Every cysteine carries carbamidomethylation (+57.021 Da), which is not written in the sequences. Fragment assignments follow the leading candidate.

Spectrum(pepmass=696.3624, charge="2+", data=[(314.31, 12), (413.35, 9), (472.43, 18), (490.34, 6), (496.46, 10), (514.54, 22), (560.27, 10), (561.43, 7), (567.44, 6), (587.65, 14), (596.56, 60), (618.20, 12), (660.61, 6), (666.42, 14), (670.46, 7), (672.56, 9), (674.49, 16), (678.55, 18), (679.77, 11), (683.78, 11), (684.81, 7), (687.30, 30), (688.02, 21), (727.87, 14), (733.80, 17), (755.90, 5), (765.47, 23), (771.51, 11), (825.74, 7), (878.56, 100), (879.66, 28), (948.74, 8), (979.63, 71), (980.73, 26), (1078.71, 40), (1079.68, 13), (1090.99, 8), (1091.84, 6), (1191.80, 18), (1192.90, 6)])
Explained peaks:
- b3+, 314.31
- b4+, 413.35
- y9++, 490.34
- b5-H2O+, 496.46
- b5+, 514.54
- y5+, 567.44
- y11-H2O++, 587.65
- y11++, 596.56
- y6+, 666.42
- b8+, 825.74
- y8+, 878.56
- y8+ M+1, 879.66
- y9+, 979.63
- y9+ M+1, 980.73
- y10+, 1078.71
- y10+ M+1, 1079.68
- y11+, 1191.80
- y11+ M+1, 1192.90
Ranked matches:
1) TVIVTPDVGYGDR (99%)
Formula: C61H98N16O21; Calculated mass: 1390.7092 Da; Neutral mass: 1390.710 Da; Order not shown by the fragments: T1-V2, P6-D7, G9-R13

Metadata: Organism: Selaginella moellendorffii. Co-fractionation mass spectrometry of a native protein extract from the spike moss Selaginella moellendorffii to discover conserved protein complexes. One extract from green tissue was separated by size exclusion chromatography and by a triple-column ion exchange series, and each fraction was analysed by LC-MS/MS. Recorded for this sample: run type: fraction series; material: green tissue; extract: native protein extract, size exclusion chromatography; fraction: SEC fraction 30. The proteins had been digested by trypsin. Instrument for these spectra: Orbitrap Fusion Lumos. Expect fragment mass errors of up to 0.5 m/z.